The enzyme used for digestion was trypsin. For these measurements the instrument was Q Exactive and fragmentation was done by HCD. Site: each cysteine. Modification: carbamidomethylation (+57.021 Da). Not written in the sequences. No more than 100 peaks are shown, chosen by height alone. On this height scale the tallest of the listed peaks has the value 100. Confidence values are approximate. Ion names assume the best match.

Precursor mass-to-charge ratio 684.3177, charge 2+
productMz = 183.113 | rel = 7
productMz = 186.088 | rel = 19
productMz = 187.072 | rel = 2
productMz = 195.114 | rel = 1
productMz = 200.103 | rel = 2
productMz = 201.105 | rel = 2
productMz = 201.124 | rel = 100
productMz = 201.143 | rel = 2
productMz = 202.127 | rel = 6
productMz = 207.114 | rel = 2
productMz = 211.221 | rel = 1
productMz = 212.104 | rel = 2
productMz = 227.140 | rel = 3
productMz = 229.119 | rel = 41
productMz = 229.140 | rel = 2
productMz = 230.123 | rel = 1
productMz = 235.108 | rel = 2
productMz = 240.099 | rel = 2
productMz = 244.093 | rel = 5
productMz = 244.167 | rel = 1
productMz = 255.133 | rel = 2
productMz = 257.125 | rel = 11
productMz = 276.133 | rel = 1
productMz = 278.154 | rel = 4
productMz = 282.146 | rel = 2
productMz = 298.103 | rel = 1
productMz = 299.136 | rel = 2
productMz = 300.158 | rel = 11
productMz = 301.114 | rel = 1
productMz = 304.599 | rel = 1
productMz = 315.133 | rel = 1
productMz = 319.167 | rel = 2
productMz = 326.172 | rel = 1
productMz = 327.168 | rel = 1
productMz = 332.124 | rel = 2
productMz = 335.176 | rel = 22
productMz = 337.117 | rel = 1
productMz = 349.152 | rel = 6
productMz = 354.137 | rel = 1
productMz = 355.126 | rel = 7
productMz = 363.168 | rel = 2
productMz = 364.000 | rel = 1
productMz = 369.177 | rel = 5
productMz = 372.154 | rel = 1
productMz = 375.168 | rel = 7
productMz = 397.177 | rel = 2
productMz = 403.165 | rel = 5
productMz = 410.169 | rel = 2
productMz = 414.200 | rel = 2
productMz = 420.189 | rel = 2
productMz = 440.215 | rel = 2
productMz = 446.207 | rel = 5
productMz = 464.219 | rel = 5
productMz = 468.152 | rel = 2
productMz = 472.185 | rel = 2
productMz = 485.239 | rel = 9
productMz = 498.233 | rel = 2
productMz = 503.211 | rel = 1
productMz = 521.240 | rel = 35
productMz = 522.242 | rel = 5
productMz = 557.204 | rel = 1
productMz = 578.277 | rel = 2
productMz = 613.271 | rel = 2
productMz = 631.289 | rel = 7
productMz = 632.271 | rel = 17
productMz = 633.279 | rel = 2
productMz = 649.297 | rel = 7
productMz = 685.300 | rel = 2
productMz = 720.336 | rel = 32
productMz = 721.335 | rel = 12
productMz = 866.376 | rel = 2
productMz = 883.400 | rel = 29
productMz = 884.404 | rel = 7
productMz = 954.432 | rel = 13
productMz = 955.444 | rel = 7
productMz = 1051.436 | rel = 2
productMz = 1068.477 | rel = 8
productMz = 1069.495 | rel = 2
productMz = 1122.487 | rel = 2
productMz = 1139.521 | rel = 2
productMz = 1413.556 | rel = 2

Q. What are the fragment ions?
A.
186.088,AN internal
187.072,GE internal
200.103,AQ internal
201.124,a2
202.127,a2 13C
207.114,AY-28 internal
229.119,b2
230.123,b2 13C
235.108,AY internal
244.093,GEG internal
257.125,ANA internal
278.154,y2
282.146,b3-18
300.158,b3
315.133,QGE internal
335.176,y3
349.152,NAY internal
363.168,YAQ internal
372.154,QGEG internal
397.177,b4-17
414.200,b4
420.189,ANAY internal
446.207,y4-18
464.219,y4
485.239,b5
521.240,y5
522.242,y5 13C
631.289,y6-18
632.271,y6-17
633.279,y6-17 13C
649.297,y6
720.336,y7
721.335,y7 13C
866.376,y8-17
883.400,y8
884.404,y8 13C
954.432,y9
955.444,y9 13C
1068.477,y10
1122.487,y11-17
1139.521,y11

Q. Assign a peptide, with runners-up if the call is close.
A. DLANAYAQGEGMK
Match probability: 99%